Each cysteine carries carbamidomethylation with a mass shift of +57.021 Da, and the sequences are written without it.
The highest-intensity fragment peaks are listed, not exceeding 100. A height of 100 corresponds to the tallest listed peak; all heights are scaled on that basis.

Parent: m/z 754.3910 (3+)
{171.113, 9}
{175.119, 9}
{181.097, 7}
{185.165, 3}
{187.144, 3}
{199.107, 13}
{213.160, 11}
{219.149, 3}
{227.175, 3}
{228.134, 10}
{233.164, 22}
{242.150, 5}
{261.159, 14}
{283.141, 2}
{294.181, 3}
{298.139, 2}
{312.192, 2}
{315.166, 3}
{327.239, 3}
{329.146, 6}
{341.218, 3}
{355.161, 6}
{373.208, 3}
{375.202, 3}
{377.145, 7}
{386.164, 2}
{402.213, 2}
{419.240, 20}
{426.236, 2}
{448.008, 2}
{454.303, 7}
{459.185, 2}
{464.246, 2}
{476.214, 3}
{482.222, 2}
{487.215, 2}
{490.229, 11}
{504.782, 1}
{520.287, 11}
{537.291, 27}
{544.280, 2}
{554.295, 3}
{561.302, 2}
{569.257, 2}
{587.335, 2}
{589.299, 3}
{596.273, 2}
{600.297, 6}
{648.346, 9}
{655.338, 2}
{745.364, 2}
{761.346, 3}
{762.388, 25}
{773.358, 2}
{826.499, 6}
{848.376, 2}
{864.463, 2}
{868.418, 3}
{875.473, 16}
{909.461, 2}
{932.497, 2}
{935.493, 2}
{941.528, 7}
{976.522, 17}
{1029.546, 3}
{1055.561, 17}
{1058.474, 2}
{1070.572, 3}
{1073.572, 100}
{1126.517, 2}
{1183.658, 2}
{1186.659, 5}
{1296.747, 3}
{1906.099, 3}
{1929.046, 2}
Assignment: LFNDVGDSLNLPTLNQTPFR
How sure: very high, 99%
Mods: none | Theoretical neutral mass: 2260.1488 Da | Share of listed intensity explained: 77% | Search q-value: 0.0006 | Observed mass: 2260.151 Da | Stretches of unproven order: L1-F2, G6-D7, L9-N10, P18-F19
Peaks accounted for: y_1+ = 175.119; y_3+ = 419.240; y_4+ = 520.287; y_5+ = 648.346; y_6+ = 762.388; y_7+ = 875.473; y_8+ = 976.522; y_9+ = 1073.572; y_9++ = 537.291; y_10+ = 1186.659; b_2+ = 261.159; b_3+ = 375.202; b_4+ = 490.229; b_5+ = 589.299; b_7+ = 761.346; b_8+ = 848.376; y_3-NH3+ = 402.213; y_6-NH3+ = 745.364; y_9-H2O+ = 1055.561; b_10-NH3+ = 1058.474; a_2+ = 233.164; a_5+ = 561.302; internal-PT-CO = 171.113; internal-PT-H2O = 181.097; internal-PT = 199.107; internal-LN = 228.134; internal-LPT-H2O = 294.181; internal-LPT = 312.192; internal-SLN = 315.166; internal-NDV = 329.146; internal-LNL = 341.218; internal-FND = 377.145; internal-NDVG = 386.164; internal-NLPT = 426.236; internal-FNDV = 476.214; internal-PTLNQ = 554.295; internal-PTLNQT = 655.338

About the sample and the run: In terms of species, the sample is from Capra hircus. Genome-centric metaproteomics of rumen fluid from lactating cattle and goats fed a control diet or a diet supplemented with corn oil and wheat starch, to describe the metabolic niches of rumen protozoa (ciliates) relative to bacteria and their link to methane emission. This dataset holds goat rumen fluid metaproteomes. Sample details: material: rumen fluid. Digestion: trypsin. The spectra were recorded on Q Exactive HF.